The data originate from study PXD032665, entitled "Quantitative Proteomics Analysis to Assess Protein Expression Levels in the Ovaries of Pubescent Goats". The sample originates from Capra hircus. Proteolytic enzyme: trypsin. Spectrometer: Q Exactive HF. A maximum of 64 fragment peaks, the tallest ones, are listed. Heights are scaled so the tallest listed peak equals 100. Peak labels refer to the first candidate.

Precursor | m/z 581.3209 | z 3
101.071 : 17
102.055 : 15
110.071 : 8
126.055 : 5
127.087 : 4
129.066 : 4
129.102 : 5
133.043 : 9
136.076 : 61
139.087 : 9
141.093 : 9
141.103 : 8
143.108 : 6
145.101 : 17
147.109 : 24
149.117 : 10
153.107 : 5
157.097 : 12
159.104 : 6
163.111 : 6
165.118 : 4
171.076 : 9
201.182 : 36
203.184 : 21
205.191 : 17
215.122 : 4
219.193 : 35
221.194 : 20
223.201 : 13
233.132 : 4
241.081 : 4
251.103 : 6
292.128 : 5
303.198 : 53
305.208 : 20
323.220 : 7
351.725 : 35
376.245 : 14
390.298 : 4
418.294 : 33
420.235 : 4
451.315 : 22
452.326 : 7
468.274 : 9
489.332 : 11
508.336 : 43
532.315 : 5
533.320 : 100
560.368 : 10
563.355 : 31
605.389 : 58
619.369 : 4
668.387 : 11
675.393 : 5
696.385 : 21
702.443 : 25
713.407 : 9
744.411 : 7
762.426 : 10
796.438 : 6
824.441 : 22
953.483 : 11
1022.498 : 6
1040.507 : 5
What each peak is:
- 451.32: y1
- 508.34: y2
- 605.39: y3
- 303.20: y3²⁺
- 702.44: y4
- 351.73: y4²⁺
- 418.29: b1
- 533.32: b2
- 696.39: b3
- 824.44: b4
- 953.48: b5
- 1040.51: b6
- 1022.50: b6-H2O
- 390.30: a1
- 668.39: a3
- 292.13: int. YQ
- 101.07: imm(Q)
- 102.06: imm(E)
- 136.08: imm(Y)
- 305.21: whole tag
Peptide: (itraq8)-LDYQESPPGK(itraq8) - 99%
Formula: C64[13C]14H124N18[15N]2O24; Calculated mass: 1740.9508 Da; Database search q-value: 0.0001; Residues the ladder does not order: none